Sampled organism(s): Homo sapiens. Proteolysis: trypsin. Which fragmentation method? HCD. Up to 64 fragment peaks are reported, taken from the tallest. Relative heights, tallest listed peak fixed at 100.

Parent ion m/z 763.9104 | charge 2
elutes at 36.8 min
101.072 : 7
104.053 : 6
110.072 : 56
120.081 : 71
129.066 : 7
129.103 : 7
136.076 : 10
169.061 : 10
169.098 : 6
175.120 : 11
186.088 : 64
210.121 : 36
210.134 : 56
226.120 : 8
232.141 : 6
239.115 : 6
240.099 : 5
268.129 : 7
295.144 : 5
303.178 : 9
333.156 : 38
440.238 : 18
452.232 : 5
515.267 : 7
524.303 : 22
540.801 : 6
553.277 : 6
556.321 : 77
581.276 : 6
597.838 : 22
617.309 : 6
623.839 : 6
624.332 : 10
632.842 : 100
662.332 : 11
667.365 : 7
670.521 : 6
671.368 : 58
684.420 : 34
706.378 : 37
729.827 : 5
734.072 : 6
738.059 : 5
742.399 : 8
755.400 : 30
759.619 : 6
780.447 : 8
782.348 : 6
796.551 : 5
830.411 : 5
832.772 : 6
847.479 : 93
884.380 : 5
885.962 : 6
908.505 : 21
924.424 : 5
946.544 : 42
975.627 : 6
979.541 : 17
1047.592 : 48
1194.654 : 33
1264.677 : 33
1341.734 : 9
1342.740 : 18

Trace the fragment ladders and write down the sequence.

The uncharged mass of the precursor at m/z 763.9104 (2+) is 1525.806 Da.

Series: y; read from: C-terminus; start: water plus a proton (19.018):
y1 175.120: +156.102 = R
y2 232.141: +57.021 = G
y? 556.321: +324.180 = an unassigned stretch
y? 684.420: +128.099 = K
y? 847.479: +163.059 = Y
y? 946.544: +99.065 = V
y? 1047.592: +101.048 = T
y? 1194.654: +147.062 = F
y? 1341.734: +147.080 = F
Mass difference, last y ion to MH+: 185.08 = possibly A + N, or G + Q (order not shown)

Start at 1.007 (a proton) and follow the b series from the N-terminus:
b2 186.088: +185.081 = possibly A + N, or G + Q (order not shown)
b3 333.156: +147.068 = F
b5 581.276: +248.120 = possibly F + T (order not shown)

Partial sequence: [185.081]FFTVYK[324.180]GR.

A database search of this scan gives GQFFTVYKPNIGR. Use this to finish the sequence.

185.081 Da is GQ, whose residues add up to 185.080.
324.180 Da is PNI, whose residues add up to 324.180.
Whole peptide: calculated 1525.804 Da, measured 1525.806.

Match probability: 99%
Marked peaks:
- 101.072: imm. Q
- 120.081: imm. F
- 136.076: imm. Y
- 169.061: b2-17
- 175.120: y1
- 186.088: b2
- 232.141: y2
- 295.144: int FF
- 333.156: b3
- 524.303: y9^2
- 553.277: a5
- 556.321: y5
- 581.276: b5
- 597.838: y10^2
- 662.332: b6-18
- 671.368: y11^2
- 684.420: y6
- 755.400: precursor-17^2
- 847.479: y7
- 946.544: y8
- 1047.592: y9
- 1194.654: y10
- 1341.734: y11